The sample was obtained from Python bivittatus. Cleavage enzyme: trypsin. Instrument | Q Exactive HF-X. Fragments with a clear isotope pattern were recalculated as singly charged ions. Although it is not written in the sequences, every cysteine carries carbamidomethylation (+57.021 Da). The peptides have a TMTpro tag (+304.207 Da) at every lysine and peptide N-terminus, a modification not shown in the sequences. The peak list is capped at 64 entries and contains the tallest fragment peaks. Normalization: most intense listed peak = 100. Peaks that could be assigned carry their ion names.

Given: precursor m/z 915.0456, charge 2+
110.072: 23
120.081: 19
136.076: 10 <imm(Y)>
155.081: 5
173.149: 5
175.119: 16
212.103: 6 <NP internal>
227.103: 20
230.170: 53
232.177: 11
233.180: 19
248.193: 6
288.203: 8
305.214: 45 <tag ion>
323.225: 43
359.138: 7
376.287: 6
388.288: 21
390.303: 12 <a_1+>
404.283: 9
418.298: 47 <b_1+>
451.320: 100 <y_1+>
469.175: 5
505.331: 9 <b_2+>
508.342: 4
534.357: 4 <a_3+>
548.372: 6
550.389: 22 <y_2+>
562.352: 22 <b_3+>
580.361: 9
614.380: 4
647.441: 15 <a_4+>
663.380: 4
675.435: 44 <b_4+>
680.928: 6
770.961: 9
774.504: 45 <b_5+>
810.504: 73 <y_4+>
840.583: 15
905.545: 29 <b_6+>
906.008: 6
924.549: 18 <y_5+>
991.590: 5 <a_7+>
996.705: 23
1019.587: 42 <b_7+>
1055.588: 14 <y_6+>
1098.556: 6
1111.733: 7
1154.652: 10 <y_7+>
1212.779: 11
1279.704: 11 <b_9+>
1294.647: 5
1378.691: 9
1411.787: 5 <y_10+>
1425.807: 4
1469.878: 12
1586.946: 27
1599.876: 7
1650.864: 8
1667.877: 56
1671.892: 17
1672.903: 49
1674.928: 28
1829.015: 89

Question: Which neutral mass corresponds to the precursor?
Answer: Using (m/z − 1.00728) × 2, the mass is 1828.077 Da.

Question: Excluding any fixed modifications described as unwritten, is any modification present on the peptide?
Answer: No, nothing to report.

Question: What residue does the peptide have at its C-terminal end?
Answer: K, that is, lysine.

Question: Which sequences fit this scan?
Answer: LSGIVMNPYVK [99%]

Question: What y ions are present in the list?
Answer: y1, y2, y4, y5, y6, y7 and y10.